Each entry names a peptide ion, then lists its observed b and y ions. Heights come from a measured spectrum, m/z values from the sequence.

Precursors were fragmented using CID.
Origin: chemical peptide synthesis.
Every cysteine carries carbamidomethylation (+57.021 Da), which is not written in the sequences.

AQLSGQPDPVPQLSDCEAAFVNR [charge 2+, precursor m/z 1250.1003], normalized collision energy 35
388.230	2	y3+
535.299	5	y4+
585.299	8	b6+
606.336	3	y5+
677.373	4	y6+
753.854	1	y13++
797.379	5	b8+
806.416	2	y7+
851.914	3	y15++
957.954	10	y17++
966.446	7	y8+
993.500	32	b10+
1021.984	2	y18++
1050.494	6	y19++
1081.473	4	y9+
1094.010	4	y20++
1150.552	9	y21++
1168.505	17	y10+
1214.582	2	y22++
1218.611	5	b12+
1281.589	8	y11+
1331.695	6	b13+
1418.727	2	b14+
1506.701	100	y13+
1533.754	4	b15+
1693.785	2	b16+
1702.822	30	y15+
1822.828	3	b17+
1893.865	3	b18+
1914.901	32	y17+
1964.902	4	b19+

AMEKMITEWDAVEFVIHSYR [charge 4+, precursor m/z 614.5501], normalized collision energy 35
175.119	2	y1+
203.085	6	b2+
281.640	1	y4++
332.127	2	b3+
338.182	6	y2+
352.677	1	b6++
383.873	2	y9+++
387.716	2	y6++
403.201	4	b7++
407.552	2	y10+++
425.214	8	y3+
445.895	5	y11+++
460.222	5	b4+
461.251	22	y7++
467.722	6	b8++
507.921	77	y12+++
525.772	71	y8++
550.935	6	y13+++
560.762	14	b9++
562.273	14	y4+
575.306	100	y9++
584.618	28	y14+++
591.263	6	b5+
618.275	2	b10++
653.794	11	b11++
665.993	3	y16+++
668.338	67	y11++
675.357	10	y5+
677.662	2	b17+++
703.328	7	b12++
704.347	36	b6+
706.673	14	b18+++
708.691	13	y17+++
751.705	83	y18+++
761.027	2	b19+++
761.378	88	y12++
767.849	2	b13++
774.426	5	y6+
795.385	11	y19+++
805.395	11	b7+
825.899	24	y13++
841.384	2	b14++
876.423	9	y14++
921.494	3	y7+
934.437	38	b8+
998.485	2	y16++
1050.537	2	y8+
1120.517	2	b9+
1306.581	1	b11+

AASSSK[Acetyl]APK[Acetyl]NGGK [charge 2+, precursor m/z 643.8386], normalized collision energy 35
230.114	2	b3+
261.156	10	y3+
317.146	3	b4+
323.164	1	b7++
357.201	2	y7++
371.690	2	b8++
375.199	29	y4+
404.178	4	b5+
442.253	3	y8++
485.769	6	y9++
513.764	18	b10++
529.285	16	y10++
545.304	7	y5+
570.786	2	b12++
572.801	36	y11++
574.283	30	b6+
608.320	11	y12++
713.394	100	y7+
742.373	2	b8+
883.500	25	y8+
912.479	14	b9+
970.532	13	y9+
1026.521	13	b10+
1057.564	4	y10+
1083.543	3	b11+
1140.564	4	b12+
1144.596	2	y11+

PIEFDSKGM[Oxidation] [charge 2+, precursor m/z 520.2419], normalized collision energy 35
166.053	15	y1+
211.144	31	b2+
223.075	7	y2+
277.118	19	y5++
340.187	24	b3+
351.170	3	y3+
438.202	29	y4+
471.715	2	y8++
487.255	17	b4+
553.229	20	y5+
602.282	16	b5+
689.314	2	b6+
700.297	49	y6+
817.409	6	b7+
829.340	100	y7+
874.430	17	b8+
942.424	6	y8+

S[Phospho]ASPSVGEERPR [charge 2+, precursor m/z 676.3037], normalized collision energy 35
272.172	6	y2+
326.075	1	b3+
428.273	14	y3+
465.244	4	y8++
513.770	100	y9++
540.721	1	b10++
557.315	89	y4+
592.805	69	y11++
609.228	8	b6+
686.358	2	y5+
743.379	9	y6+
795.292	3	b8+
842.448	1	y7+
924.335	2	b9+
1026.533	3	y9+
1080.436	3	b10+

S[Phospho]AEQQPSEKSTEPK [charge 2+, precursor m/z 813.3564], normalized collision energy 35
239.043	4	b2+
244.166	17	y2+
368.085	6	b3+
373.208	1	y3+
474.256	4	y4+
496.144	4	b4+
501.759	2	y9++
561.288	11	y5+
565.788	1	y10++
624.203	11	b5+
629.817	50	y11++
689.383	17	y6+
691.777	1	b12++
694.339	31	y12++
721.255	3	b6+
729.857	49	y13++
905.457	3	y8+
937.330	3	b8+
1002.510	100	y9+
1065.425	1	b9+
1130.569	12	y10+
1253.505	2	b11+
1258.627	6	y11+
1382.547	34	b12+

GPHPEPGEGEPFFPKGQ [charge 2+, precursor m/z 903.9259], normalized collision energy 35
292.140	6	b3+
429.246	32	y4+
429.691	7	b9++
518.236	7	b5+
576.314	5	y5+
615.289	1	b6+
645.312	4	y12++
689.807	4	b13++
709.833	1	y13++
723.382	3	y6+
738.333	2	b14++
758.359	11	y14++
801.353	7	b8+
802.381	4	b15++
820.435	21	y7+
826.889	100	y15++
830.891	12	b16++
858.374	5	b9+
987.417	22	b10+
1006.499	5	y9+
1135.542	2	y10+
1231.538	8	b12+
1289.616	20	y12+
1378.606	35	b13+
1418.659	4	y13+
1515.711	17	y14+

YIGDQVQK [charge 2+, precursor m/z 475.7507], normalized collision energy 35
147.113	1	y1+
275.171	1	y2+
277.155	26	b2+
394.219	2	y7++
449.203	2	b4+
502.298	3	y4+
617.325	2	y5+
674.347	100	y6+
676.330	2	b6+
787.431	3	y7+
804.389	5	b7+

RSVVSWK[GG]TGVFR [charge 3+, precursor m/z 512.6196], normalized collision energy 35
175.119	5	y1+
211.132	2	y3++
244.140	2	b2+
290.166	3	y5++
322.187	14	y2+
343.209	7	b3+
358.198	12	b6++
411.235	21	y6++
421.256	8	y3+
442.277	48	b4+
478.277	45	y4+
479.267	36	b7++
504.275	17	y7++
529.309	31	b5+
547.791	16	y8++
558.301	3	b9++
579.325	100	y5+
597.325	3	y9++
607.836	4	b10++
646.859	3	y10++
681.370	8	b11++
690.375	10	y11++
715.389	42	b6+
821.463	8	y6+
957.526	1	b7+